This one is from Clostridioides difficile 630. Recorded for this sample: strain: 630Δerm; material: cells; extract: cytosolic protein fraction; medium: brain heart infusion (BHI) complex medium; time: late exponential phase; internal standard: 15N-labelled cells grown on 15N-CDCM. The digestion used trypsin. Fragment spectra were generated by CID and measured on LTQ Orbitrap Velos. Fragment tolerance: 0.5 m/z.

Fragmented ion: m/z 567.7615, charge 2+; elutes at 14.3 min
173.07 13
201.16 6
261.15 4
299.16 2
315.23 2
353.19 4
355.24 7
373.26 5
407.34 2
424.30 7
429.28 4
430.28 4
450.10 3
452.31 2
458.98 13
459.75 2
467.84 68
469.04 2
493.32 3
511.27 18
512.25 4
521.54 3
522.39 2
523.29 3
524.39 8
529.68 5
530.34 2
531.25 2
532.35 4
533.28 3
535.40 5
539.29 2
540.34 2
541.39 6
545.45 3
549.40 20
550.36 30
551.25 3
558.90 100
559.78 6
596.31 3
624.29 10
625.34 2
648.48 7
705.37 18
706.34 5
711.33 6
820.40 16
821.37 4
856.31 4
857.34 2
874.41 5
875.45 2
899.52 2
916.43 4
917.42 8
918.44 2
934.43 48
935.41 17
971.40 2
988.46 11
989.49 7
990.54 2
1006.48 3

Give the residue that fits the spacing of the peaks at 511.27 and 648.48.
Observed difference: 137.21. Matching residue: histidine (H). Residue mass: 137.06.

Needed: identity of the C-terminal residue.
Lysine (K).

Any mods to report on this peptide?
No, there is none to report.

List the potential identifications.
SINDGHSYNK
Est. probability: 99%
Runners-up: none

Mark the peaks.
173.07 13 a2
201.16 6 b2
261.15 4 y2
299.16 2 ?
315.23 2 b3
353.19 4 y6^2+
355.24 7 ?
373.26 5 ?
407.34 2 ?
424.30 7 y3
429.28 4 ?
430.28 4 b4
450.10 3 ?
452.31 2 ?
458.98 13 y8-18^2+
459.75 2 ?
467.84 68 y8^2+
469.04 2 ?
493.32 3 y4-18
511.27 18 y4
512.25 4 y4 13C
521.54 3 ?
522.39 2 ?
523.29 3 ?
524.39 8 y9^2+
529.68 5 ?
530.34 2 ?
531.25 2 ?
532.35 4 ?
533.28 3 ?
535.40 5 ?
539.29 2 ?
540.34 2 ?
541.39 6 ?
545.45 3 ?
549.40 20 ?
550.36 30 ?
551.25 3 ?
558.90 100 parent-18^2+
559.78 6 ?
596.31 3 a6
624.29 10 b6
625.34 2 b6 13C
648.48 7 y5
705.37 18 y6
706.34 5 y6 13C
711.33 6 b7
820.40 16 y7
821.37 4 y7 13C
856.31 4 b8-18
857.34 2 ?
874.41 5 b8
875.45 2 b8 13C
899.52 2 ?
916.43 4 y8-18
917.42 8 y8-17
918.44 2 y8-17 13C
934.43 48 y8
935.41 17 y8 13C
971.40 2 b9-17
988.46 11 b9
989.49 7 b9 13C
990.54 2 ?
1006.48 3 ?

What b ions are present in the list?
b2, b3, b4, b6, b7, b8 and b9.

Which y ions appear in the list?
y2, y3, y4, y5, y6, y7, y8 and y9.